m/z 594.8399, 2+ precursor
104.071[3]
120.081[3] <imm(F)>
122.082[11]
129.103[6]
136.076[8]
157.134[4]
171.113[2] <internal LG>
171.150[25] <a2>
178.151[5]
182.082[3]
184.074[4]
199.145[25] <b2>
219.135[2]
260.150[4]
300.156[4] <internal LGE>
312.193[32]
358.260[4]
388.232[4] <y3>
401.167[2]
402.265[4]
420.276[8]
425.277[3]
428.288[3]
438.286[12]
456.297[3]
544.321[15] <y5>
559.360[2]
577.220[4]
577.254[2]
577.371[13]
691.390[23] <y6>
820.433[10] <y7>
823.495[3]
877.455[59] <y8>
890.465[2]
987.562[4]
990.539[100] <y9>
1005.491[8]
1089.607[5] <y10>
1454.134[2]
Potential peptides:
  VVLGEFGVRNV (99%)
Mods: none
Precursor mass error: -0.8 ppm
Cleavages seen: 7 of 10
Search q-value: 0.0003
Order not shown by the fragments: G7-V8, R9-V11

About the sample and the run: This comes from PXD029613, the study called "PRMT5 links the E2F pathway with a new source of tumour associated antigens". The sample analysed here came from Homo sapiens. The analysis was done without digesting the sample with a protease. The experiment used Orbitrap Fusion Lumos as its mass spectrometer.